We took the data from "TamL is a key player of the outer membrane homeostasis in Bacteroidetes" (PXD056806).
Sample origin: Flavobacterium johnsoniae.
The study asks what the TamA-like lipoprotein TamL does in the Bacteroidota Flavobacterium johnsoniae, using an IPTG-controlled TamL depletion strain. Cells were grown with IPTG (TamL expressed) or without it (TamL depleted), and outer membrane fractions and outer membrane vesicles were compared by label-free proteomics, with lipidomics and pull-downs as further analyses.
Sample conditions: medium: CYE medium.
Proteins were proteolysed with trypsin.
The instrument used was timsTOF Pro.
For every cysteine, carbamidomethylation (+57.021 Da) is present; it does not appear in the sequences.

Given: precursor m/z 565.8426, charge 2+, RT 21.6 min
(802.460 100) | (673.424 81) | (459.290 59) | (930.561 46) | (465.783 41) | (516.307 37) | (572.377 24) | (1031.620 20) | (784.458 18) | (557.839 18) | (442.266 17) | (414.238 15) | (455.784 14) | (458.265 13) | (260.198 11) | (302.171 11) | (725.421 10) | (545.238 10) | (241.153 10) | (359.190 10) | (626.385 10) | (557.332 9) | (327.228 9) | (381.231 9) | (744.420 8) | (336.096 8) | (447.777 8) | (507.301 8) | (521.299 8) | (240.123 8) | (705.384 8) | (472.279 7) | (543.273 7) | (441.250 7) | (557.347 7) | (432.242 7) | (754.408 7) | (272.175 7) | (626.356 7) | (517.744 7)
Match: VTKETLAQLK (99%)
Elemental formula: C50H91N13O16 | Error: -0.0 ppm | Bond coverage: 7 of 9 | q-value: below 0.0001 | Order not fixed by the main ion series: A7-Q8, L9-K10
Matched peaks: 260.198 -> y2 | 459.290 -> y4 | 572.377 -> y5 | 673.424 -> y6 | 802.460 -> y7 | 930.561 -> y8 | 465.783 -> y8^2 | 1031.620 -> y9 | 516.307 -> y9^2 | 458.265 -> b4 | 442.266 -> y4-NH3 | 784.458 -> y7-H2O | 507.301 -> y9-H2O^2 | 725.421 -> b7-H2O | 557.332 -> precursor-NH3^2 | 359.190 -> int. TKE | 414.238 -> int. TLAQ | 472.279 -> int. KETL